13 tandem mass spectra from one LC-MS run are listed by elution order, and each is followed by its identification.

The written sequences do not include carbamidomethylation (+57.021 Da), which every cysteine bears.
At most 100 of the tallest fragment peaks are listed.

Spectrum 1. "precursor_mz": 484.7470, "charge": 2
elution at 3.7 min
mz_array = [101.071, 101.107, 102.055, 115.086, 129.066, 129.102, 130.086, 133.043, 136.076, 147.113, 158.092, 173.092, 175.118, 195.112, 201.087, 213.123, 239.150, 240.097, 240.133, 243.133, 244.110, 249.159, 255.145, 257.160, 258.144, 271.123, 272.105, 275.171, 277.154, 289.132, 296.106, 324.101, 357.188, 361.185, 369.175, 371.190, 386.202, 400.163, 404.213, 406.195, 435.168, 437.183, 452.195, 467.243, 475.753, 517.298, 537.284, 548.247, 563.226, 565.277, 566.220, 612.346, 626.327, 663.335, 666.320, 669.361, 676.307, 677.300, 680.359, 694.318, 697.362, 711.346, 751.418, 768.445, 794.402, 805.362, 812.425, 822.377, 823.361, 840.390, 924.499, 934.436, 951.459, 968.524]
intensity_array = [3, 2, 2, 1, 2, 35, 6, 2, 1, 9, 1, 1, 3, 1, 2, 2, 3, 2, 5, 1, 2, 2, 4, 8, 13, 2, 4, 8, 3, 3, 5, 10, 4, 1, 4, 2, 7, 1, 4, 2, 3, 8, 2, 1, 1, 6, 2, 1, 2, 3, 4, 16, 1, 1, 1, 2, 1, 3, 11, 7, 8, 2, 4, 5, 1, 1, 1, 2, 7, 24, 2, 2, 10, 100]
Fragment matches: 147.113: y1 +K, 275.171: y2 +Q, 404.213: y3 +E, 517.298: y4 +L, 680.359: y5 +Y, 840.390: y6 +C, 289.132: b2 +KC, 452.195: b3 +Y, 565.277: b4 +L, 694.318: b5 +E, 822.377: b6 +Q, 129.102: y1-H2O, 130.086: y1-NH3, 257.160: y2-H2O, 258.144: y2-NH3, 386.202: y3-H2O, 663.335: y5-NH3, 823.361: y6-NH3, 271.123: b2-H2O, 272.105: b2-NH3, 435.168: b3-NH3, 548.247: b4-NH3, 676.307: b5-H2O, 677.300: b5-NH3, 101.107: a1, 537.284: a4, 371.190: internal LEQ, 406.195: internal YLE, 437.183: internal CYL, 101.071: Imm-Q, 102.055: Imm-E, 133.043: Imm-C(cam), 136.076: Imm-Y
Top candidate: KCYLEQK [secure, 99%]
Explained intensity: 46%
Apparently also in the isolation window: EARDPKPR, charge 2, m/z 484.77; its peaks: 175.118: y1, 201.087: b2, 357.188: b3, 612.346: y5, 697.362: b6, 768.445: y6

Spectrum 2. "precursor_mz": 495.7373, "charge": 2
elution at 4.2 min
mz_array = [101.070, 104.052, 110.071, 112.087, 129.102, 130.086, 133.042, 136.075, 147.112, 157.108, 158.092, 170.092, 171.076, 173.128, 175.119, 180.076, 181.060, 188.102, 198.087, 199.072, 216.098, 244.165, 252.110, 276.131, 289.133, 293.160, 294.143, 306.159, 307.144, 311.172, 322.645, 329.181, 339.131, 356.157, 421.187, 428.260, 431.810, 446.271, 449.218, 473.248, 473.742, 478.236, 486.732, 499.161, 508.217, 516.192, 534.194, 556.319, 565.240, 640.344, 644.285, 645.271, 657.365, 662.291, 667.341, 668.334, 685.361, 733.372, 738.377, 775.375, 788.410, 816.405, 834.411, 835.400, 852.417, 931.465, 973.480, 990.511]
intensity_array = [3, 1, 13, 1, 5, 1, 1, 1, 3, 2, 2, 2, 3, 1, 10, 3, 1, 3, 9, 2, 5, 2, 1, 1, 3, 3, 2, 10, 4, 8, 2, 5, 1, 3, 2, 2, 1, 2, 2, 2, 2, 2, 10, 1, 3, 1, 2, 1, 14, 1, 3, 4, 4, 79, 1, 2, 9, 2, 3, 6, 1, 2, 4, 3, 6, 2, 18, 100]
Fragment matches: 147.112: y1 +K, 307.144: y2 +C, 421.187: y3 +N, 508.217: y4 +S, 565.240: y5 +G, 662.291: y6 +P, 775.375: y7 +L, 216.098: b2 +QS, 329.181: b3 +L, 129.102: y1-H2O, 130.086: y1-NH3, 289.133: y2-H2O, 644.285: y6-H2O, 645.271: y6-NH3, 322.645: y6-H2O²⁺, 198.087: b2-H2O, 199.072: b2-NH3, 311.172: b3-H2O, 101.070: a1, 188.102: a2, 486.732: p-H2O²⁺, 356.157: internal PGSN, 133.042: Imm-C(cam)
Top candidate: QSLPGSNCK [secure, 99%]
Explained intensity: 42%

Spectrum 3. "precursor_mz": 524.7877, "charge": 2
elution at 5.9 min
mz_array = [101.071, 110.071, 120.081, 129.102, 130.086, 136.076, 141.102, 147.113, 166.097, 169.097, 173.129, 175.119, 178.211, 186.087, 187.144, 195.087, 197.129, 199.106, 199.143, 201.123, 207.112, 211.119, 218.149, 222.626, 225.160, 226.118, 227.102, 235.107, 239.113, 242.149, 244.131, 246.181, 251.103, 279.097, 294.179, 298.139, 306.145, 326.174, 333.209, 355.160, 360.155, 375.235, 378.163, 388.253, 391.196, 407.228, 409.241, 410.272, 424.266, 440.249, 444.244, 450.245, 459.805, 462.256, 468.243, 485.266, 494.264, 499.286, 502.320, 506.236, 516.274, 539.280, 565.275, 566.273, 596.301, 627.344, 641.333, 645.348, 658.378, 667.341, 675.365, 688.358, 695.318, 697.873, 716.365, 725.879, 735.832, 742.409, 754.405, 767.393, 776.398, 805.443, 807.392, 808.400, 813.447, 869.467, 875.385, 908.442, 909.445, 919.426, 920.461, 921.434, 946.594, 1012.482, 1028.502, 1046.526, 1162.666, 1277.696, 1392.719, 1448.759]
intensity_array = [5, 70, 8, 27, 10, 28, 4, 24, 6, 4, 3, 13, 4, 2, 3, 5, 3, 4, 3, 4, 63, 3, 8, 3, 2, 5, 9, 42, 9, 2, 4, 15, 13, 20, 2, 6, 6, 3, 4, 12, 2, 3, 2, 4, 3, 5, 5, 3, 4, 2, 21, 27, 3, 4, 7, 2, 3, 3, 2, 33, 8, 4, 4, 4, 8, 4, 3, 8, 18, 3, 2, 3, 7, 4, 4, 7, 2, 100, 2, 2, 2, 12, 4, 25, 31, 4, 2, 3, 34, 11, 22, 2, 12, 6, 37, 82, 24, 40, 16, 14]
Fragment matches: 147.113: y1 +K, 246.181: y2 +V, 333.209: y3 +S, 462.256: y4 +E, 658.378: y6 +PV, 805.443: y7 +F, 920.461: y8 +D, 244.131: b2 +KD, 391.196: b3 +F, 716.365: b6 +PVE, 129.102: y1-H2O, 130.086: y1-NH3, 444.244: y4-H2O, 222.626: y4-H2O²⁺, 226.118: b2-H2O, 227.102: b2-NH3, 516.274: p-NH3²⁺, 120.081: Imm-F
Top candidate: KDFPVESVK [probable, 90%]
Explained intensity: 17%

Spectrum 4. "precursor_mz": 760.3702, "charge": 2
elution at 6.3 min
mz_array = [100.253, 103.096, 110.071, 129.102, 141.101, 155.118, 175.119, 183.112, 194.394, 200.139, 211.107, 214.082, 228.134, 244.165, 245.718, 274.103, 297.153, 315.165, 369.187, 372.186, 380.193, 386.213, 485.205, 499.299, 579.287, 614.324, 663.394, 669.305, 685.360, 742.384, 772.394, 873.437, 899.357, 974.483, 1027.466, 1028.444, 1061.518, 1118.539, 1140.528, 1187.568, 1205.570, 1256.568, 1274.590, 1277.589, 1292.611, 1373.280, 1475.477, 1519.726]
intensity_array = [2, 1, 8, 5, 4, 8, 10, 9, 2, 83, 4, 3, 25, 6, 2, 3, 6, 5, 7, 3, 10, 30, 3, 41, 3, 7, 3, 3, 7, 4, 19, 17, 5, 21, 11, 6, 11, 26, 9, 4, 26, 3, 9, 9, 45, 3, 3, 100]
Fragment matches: 175.119: y1 +R, 386.213: y3 +PN, 499.299: y4 +L, 614.324: y5 +D, 685.360: y6 +A, 772.394: y7 +S, 873.437: y8 +T, 974.483: y9 +T, 1061.518: y10 +S, 1118.539: y11 +G, 1205.570: y12 +S, 1292.611: y13 +S, 228.134: b2 +NI, 315.165: b3 +S, 369.187: y3-NH3, 1187.568: y12-H2O, 1274.590: y13-H2O, 211.107: b2-NH3, 297.153: b3-H2O, 200.139: a2, 1519.726: p, 274.103: internal SAD
Top candidate: NISSGSTTSADLPNR [secure, 99%]
Explained intensity: 79%

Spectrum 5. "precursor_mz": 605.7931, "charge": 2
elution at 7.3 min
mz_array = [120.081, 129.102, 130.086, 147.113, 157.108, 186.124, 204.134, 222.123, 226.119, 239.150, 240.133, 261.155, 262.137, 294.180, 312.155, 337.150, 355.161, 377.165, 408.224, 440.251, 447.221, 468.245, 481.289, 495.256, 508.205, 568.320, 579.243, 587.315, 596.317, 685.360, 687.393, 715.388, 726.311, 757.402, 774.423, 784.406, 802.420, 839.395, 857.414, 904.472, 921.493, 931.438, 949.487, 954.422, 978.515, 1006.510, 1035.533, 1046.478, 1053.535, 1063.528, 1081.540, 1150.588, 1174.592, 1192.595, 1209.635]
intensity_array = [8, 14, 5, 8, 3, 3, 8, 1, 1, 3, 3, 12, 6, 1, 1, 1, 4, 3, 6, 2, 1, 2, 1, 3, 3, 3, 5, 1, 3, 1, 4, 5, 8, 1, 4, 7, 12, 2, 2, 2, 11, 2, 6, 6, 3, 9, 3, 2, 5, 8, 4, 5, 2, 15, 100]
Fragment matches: 147.113: y1 +K, 262.137: y2 +D, 377.165: y3 +D, 508.205: y4 +M, 579.243: y5 +A, 726.311: y6 +F, 839.395: y7 +I, 954.422: y8 +D, 129.102: y1-H2O, 130.086: y1-NH3, 239.150: b2-H2O, 240.133: b2-NH3, 355.161: b3-NH3, 468.245: b4-NH3, 685.360: b6-H2O, 931.438: b8-H2O, 447.221: internal DIFA, 120.081: Imm-F
Top candidate: QKDIFAMDDK [secure, 99%]
Explained intensity: 24%

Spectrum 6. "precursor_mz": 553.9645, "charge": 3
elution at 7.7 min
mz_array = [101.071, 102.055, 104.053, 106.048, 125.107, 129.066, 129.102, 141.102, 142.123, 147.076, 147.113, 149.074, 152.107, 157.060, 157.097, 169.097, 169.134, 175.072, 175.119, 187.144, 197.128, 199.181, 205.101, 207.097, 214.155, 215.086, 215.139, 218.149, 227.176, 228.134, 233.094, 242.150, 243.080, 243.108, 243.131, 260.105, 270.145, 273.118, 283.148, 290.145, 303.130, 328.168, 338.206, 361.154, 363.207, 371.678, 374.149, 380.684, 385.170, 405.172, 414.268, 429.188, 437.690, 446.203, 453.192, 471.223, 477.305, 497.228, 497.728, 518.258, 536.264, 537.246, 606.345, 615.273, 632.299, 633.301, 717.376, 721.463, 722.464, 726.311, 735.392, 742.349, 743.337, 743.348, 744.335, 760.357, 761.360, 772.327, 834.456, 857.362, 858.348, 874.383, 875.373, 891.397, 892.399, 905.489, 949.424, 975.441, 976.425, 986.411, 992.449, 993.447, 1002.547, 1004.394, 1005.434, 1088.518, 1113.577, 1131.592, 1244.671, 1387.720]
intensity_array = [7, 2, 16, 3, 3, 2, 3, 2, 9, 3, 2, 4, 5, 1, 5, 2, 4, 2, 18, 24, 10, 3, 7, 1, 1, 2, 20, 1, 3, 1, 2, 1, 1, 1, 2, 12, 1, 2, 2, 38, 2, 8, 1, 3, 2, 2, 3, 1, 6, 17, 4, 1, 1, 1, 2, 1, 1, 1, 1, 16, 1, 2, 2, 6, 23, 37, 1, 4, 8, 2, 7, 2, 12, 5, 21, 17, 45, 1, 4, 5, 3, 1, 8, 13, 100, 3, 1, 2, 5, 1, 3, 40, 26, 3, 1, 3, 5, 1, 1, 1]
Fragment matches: 147.113: y1 +K, 477.305: y4 +TTK, 606.345: y5 +E, 735.392: y6 +E, 834.456: y7 +V, 905.489: y8 +A, 1002.547: y9 +P, 1131.592: y10 +E, 1244.671: y11 +L, 175.072: b2 +SS, 303.130: b3 +Q, 129.102: y1-H2O, 717.376: y6-H2O, 1113.577: y10-H2O, 157.060: b2-H2O, 147.076: a2, 101.071: Imm-Q, 102.055: Imm-E
Top candidate: SSQLLEPAVEETTKK [probable, 90%]
Explained intensity: 10%

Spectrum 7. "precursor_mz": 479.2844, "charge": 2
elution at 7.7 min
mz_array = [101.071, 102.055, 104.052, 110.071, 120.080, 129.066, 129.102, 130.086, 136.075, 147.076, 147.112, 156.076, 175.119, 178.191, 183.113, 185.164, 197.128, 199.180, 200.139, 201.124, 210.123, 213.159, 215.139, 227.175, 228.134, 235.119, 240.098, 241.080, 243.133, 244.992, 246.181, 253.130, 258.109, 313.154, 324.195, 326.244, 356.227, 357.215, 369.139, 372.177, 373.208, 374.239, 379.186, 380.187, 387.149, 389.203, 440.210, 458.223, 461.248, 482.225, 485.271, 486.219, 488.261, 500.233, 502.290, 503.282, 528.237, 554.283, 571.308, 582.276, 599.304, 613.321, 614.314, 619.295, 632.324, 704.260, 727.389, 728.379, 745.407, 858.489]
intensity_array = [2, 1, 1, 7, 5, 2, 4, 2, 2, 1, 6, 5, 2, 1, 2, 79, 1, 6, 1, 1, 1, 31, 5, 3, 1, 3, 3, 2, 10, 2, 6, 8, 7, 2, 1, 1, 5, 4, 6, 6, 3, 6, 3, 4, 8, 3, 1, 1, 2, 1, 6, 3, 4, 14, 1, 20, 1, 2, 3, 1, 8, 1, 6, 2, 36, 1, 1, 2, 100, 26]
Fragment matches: 147.112: y1 +K, 246.181: y2 +V, 374.239: y3 +Q, 503.282: y4 +E, 632.324: y5 +E, 745.407: y6 +L, 373.208: y6²⁺, 858.489: y7 +L, 213.159: b2 +VL, 326.244: b3 +L, 129.102: y1-H2O, 130.086: y1-NH3, 356.227: y3-H2O, 357.215: y3-NH3, 485.271: y4-H2O, 614.314: y5-H2O, 728.379: y6-NH3, 185.164: a2, 199.180: internal LL-CO, 200.139: internal QV-CO, 215.139: internal LE-CO, 227.175: internal LL, 228.134: internal QV, 240.098: internal EQ-H2O, 243.133: internal LE, 258.109: internal EQ, 369.139: internal EEQ-H2O, 372.177: internal LEE, 387.149: internal EEQ, 486.219: internal EEQV, 500.233: internal LEEQ, 101.071: Imm-Q, 102.055: Imm-E
Top candidate: VLLEEQVK [secure, 99%]
Explained intensity: 82%

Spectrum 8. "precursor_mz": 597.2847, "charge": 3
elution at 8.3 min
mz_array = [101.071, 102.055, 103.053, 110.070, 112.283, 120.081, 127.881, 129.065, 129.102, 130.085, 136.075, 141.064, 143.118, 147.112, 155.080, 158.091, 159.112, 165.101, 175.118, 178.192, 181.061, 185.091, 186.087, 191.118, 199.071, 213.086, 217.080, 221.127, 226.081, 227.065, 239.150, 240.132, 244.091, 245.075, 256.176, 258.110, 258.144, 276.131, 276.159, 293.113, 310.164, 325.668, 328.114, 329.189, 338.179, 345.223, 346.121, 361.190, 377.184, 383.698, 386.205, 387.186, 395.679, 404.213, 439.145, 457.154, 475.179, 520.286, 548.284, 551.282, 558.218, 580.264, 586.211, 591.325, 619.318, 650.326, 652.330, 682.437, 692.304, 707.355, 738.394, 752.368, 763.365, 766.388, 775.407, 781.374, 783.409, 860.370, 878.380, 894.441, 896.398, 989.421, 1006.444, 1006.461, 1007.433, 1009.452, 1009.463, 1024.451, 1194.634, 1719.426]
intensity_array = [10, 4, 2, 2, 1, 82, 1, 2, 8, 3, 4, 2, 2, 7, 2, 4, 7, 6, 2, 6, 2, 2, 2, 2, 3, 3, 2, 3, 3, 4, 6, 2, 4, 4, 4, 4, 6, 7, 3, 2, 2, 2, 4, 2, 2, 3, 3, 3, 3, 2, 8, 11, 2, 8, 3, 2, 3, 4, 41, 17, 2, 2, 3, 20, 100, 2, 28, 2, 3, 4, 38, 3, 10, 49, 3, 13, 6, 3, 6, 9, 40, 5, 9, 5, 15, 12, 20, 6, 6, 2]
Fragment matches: 147.112: y1 +K, 276.159: y2 +E, 404.213: y3 +Q, 551.282: y4 +F, 652.330: y5 +T, 781.374: y6 +E, 896.398: y7 +D, 1024.451: y8 +Q, 256.176: b2 +VR, 548.284: b4 +YE, 619.318: b5 +A, 310.164: b5²⁺, 766.388: b6 +F, 383.698: b6²⁺, 894.441: b7 +Q, 1009.463: b8 +D, 129.102: y1-H2O, 130.085: y1-NH3, 258.144: y2-H2O, 386.205: y3-H2O, 387.186: y3-NH3, 763.365: y6-H2O, 878.380: y7-H2O, 1006.444: y8-H2O, 1007.433: y8-NH3, 239.150: b2-NH3, 120.081: b2-NH3²⁺, 520.286: a4, 591.325: a5, 738.394: a6, 217.080: internal DE-CO, 227.065: internal DE-H2O, 244.091: internal QD, 245.075: internal DE, 258.110: internal QE, 293.113: internal YE, 377.184: internal TFQ, 101.071: Imm-Q, 102.055: Imm-E, 136.075: Imm-Y
Top candidate: VRYEAFQDETFQEK [secure, 99%]
Explained intensity: 79%

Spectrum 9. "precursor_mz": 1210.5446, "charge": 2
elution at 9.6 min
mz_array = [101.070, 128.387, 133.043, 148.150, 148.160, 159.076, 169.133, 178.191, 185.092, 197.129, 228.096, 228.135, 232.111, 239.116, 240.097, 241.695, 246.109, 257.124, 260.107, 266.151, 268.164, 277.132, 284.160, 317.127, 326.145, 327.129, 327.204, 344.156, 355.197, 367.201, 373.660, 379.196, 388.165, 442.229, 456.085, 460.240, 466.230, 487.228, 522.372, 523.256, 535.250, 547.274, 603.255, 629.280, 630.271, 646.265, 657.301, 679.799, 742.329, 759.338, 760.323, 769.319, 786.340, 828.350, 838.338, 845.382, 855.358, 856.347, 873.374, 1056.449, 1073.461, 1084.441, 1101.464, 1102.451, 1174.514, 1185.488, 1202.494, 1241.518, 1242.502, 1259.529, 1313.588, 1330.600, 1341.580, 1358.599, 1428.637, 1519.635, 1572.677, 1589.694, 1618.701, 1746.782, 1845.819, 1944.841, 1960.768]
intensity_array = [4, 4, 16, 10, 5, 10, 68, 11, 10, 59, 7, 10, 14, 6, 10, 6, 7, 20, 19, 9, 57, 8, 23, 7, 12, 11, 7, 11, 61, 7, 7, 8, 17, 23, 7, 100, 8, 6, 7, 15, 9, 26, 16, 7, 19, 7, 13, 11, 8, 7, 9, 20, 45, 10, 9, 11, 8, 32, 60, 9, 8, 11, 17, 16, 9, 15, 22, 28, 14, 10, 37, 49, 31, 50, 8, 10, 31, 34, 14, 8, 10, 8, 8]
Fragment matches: 460.240: y5, 547.274: y6 +S, 257.124: b3 +QGA, 657.301: b6 +DRE, 786.340: b7 +E, 873.374: b8 +S, 1101.464: b10 +PM, 1202.494: b11 +T, 1259.529: b12 +G, 630.271: b12²⁺, 1358.599: b13 +V, 679.799: b13²⁺, 246.109: y3-H2O, 442.229: y5-H2O, 1746.782: y17-NH3, 239.116: b3-H2O, 240.097: b3-NH3, 769.319: b7-NH3, 855.358: b8-H2O, 856.347: b8-NH3, 1084.441: b10-NH3, 1185.488: b11-NH3, 1241.518: b12-H2O, 1242.502: b12-NH3, 1341.580: b13-NH3, 101.070: a1, 1174.514: a11, 1330.600: a13, 159.076: internal TG, 169.133: internal PV-CO, 185.092: internal SP, 197.129: internal PV, 228.135: internal VQ, 232.111: internal VC-CO, 260.107: internal VC, 266.151: internal SPV-H2O, 268.164: internal PVA, 284.160: internal SPV, 317.127: internal GVC, 326.145: internal QQS-H2O, 344.156: internal QQS, 355.197: internal SPVA, 388.165: internal CVQ, 646.265: internal PMTGVC, 133.043: Imm-C(cam)
Top candidate: QGADREESPMTGVCVQQSPVASS [probable, 90%]
Explained intensity: 72%

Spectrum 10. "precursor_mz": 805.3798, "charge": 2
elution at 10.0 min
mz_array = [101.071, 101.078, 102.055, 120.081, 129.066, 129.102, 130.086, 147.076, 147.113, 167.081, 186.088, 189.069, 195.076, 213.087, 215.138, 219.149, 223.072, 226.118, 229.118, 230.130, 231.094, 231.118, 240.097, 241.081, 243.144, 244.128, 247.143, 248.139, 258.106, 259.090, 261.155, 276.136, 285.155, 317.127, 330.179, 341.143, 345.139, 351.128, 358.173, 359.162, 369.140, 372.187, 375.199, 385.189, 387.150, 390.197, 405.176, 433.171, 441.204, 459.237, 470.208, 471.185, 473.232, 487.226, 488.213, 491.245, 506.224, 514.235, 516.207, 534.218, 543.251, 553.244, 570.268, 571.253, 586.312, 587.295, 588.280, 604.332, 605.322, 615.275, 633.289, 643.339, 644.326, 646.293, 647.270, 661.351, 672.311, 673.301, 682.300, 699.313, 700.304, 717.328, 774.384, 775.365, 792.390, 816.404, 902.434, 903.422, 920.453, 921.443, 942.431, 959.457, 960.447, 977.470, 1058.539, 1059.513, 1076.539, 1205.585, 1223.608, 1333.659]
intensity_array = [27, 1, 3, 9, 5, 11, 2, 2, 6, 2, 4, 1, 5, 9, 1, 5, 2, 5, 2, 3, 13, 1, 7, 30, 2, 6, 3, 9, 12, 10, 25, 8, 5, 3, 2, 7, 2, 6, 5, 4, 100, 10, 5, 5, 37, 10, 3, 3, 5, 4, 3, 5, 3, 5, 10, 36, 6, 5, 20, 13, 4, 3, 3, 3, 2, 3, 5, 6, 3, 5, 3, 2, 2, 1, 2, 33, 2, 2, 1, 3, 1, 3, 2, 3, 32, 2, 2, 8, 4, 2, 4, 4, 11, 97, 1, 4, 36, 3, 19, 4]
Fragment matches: 147.113: y1 +K, 261.155: y2 +N, 390.197: y3 +E, 491.245: y4 +T, 604.332: y5 +L, 661.351: y6 +G, 792.390: y7 +M, 920.453: y8 +Q, 977.470: y9 +G, 1076.539: y10 +V, 1223.608: y11 +F, 259.090: b2 +EE, 387.150: b3 +Q, 534.218: b4 +F, 633.289: b5 +V, 129.102: y1-H2O, 130.086: y1-NH3, 243.144: y2-H2O, 244.128: y2-NH3, 372.187: y3-H2O, 473.232: y4-H2O, 643.339: y6-H2O, 644.326: y6-NH3, 774.384: y7-H2O, 775.365: y7-NH3, 902.434: y8-H2O, 903.422: y8-NH3, 959.457: y9-H2O, 960.447: y9-NH3, 1059.513: y10-NH3, 1333.659: y12-H2O, 241.081: b2-H2O, 369.140: b3-H2O, 516.207: b4-H2O, 615.275: b5-H2O, 102.055: a1, 506.224: a4, 186.088: internal GQ, 189.069: internal MG, 215.138: internal LT, 219.149: internal FV-CO, 240.097: internal EQ-H2O, 247.143: internal FV, 248.139: internal QF-CO, 258.106: internal EQ, 276.136: internal QF, 285.155: internal VGQ, 317.127: internal GQM, 345.139: internal TEN, 375.199: internal QFV, 405.176: internal EQF, 101.071: Imm-Q, 120.081: Imm-F
Top candidate: EEQFVGQMGLTENK [secure, 99%]
Explained intensity: 81%

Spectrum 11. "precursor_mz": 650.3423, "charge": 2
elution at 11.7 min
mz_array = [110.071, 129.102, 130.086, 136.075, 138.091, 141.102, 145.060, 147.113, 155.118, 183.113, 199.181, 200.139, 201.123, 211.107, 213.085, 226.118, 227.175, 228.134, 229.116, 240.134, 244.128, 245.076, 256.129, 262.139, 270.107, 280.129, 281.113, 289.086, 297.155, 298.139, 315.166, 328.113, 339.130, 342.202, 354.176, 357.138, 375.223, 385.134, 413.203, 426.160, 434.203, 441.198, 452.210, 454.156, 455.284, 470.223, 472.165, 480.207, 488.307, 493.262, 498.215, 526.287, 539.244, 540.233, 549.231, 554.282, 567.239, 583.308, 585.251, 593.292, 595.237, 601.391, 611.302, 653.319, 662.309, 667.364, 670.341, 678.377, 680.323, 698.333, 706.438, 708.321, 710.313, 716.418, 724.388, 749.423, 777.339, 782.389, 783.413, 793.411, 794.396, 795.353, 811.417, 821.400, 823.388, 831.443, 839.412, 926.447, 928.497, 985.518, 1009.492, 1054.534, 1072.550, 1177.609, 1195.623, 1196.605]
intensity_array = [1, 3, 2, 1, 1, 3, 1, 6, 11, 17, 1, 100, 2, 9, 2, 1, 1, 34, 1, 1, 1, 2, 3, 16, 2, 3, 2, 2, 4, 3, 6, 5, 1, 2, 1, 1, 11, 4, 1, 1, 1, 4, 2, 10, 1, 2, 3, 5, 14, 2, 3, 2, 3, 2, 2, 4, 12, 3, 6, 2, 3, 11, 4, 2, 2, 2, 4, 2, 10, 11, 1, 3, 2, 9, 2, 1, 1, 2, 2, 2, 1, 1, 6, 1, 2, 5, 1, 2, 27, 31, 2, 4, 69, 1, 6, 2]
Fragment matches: 147.113: y1 +K, 262.139: y2 +D, 375.223: y3 +I, 488.307: y4 +L, 601.391: y5 +L, 716.418: y6 +D, 831.443: y7 +D, 928.497: y8 +P, 985.518: y9 +G, 493.262: y9²⁺, 1072.550: y10 +S, 228.134: b2 +NL, 315.166: b3 +S, 129.102: y1-H2O, 130.086: y1-NH3, 244.128: y2-H2O, 1054.534: y10-H2O, 211.107: b2-NH3, 297.155: b3-H2O, 298.139: b3-NH3, 354.176: b4-H2O, 452.210: b5-NH3, 567.239: b6-NH3, 795.353: b8-NH3, 200.139: a2, 145.060: internal SG, 183.113: internal LS-H2O, 199.181: internal LL-CO, 201.123: internal LS, 213.085: internal PD, 227.175: internal LL, 229.116: internal DL, 270.107: internal GPD, 328.113: internal PDD, 342.202: internal DLL, 357.138: internal SGPD, 385.134: internal GPDD, 441.198: internal PDDL, 455.284: internal DLLI, 554.282: internal PDDLL, 667.364: internal PDDLLI
Top candidate: NLSGPDDLLIDK [secure, 99%]
Explained intensity: 74%

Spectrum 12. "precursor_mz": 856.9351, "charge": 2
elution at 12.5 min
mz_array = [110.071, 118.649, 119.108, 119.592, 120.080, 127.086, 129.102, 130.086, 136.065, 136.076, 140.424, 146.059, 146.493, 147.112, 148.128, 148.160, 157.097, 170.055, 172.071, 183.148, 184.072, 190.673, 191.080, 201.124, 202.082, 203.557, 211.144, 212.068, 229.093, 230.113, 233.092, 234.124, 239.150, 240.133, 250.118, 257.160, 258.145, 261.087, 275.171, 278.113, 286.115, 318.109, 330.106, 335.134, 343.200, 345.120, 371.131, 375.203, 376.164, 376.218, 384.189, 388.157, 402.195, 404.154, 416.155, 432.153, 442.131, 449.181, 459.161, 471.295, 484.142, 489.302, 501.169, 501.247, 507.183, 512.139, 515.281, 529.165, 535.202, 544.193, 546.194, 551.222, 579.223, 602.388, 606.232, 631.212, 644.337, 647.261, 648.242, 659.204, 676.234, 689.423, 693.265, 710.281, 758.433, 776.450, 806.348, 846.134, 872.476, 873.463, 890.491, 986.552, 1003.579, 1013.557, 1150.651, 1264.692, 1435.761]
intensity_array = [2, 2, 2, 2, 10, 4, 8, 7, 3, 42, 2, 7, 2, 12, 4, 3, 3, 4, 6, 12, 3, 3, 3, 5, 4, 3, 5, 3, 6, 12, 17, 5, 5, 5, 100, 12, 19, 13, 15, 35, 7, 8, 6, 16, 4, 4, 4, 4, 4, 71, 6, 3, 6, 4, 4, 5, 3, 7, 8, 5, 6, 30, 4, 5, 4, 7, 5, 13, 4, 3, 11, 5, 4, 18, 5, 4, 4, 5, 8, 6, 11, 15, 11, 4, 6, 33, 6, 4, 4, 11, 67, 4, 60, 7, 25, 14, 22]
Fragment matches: 147.112: y1 +K, 275.171: y2 +Q, 376.218: y3 +T, 489.302: y4 +L, 602.388: y5 +L, 689.423: y6 +S, 776.450: y7 +S, 890.491: y8 +N, 1003.579: y9 +L, 1150.651: y10 +F, 1264.692: y11 +N, 1435.761: y13 +GN, 278.113: b2 +NY, 335.134: b3 +G, 449.181: b4 +N, 710.281: b6 +NF, 129.102: y1-H2O, 130.086: y1-NH3, 257.160: y2-H2O, 258.145: y2-NH3, 471.295: y4-H2O, 758.433: y7-H2O, 872.476: y8-H2O, 873.463: y8-NH3, 986.552: y9-NH3, 261.087: b2-NH3, 318.109: b3-NH3, 432.153: b4-NH3, 546.194: b5-NH3, 693.265: b6-NH3, 806.348: b7-NH3, 250.118: a2, 172.071: internal GN, 184.072: internal NS-H2O, 201.124: internal SL, 202.082: internal NS, 229.093: internal NN, 230.113: internal TQ, 286.115: internal GNN, 343.200: internal LTQ, 375.203: internal NFL, 376.164: internal NNF, 402.195: internal LNSS, 120.080: Imm-F, 136.076: Imm-Y
Top candidate: NYGNNFLNSSLLTQK [secure, 99%]
Explained intensity: 75%

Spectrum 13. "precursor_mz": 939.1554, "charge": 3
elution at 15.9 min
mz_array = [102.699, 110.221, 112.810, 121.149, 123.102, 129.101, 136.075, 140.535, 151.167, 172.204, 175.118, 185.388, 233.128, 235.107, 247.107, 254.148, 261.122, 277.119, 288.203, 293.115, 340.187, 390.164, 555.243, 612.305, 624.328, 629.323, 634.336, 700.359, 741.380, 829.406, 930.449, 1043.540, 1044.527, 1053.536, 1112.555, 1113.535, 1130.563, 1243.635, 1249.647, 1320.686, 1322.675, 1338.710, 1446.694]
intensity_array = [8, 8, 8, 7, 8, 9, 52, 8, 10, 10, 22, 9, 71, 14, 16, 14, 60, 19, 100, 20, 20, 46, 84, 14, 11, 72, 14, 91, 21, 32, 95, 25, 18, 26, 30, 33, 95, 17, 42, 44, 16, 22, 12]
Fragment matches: 175.118: y1 +R, 288.203: y2 +L, 629.323: y5 +PED, 700.359: y6 +A, 829.406: y7 +E, 930.449: y8 +T, 1043.540: y9 +L, 1130.563: y10 +S, 1243.635: y11 +L, 1053.536: b12, 634.336: b14²⁺ +IT, 1338.710: b15 +A, 612.305: y5-NH3, 1112.555: y10-H2O, 1113.535: y10-NH3, 1249.647: b14-H2O, 1320.686: b15-H2O, 235.107: internal AY, 136.075: Imm-Y
Top candidate: ATSGLLGSHASAITAYALSLTEAPEDLR [probable, 90%]
Explained intensity: 62%

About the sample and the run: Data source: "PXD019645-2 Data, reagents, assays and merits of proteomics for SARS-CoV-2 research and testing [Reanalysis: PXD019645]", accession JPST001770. The protease used was trypsin. Acquired on Orbitrap Fusion Lumos.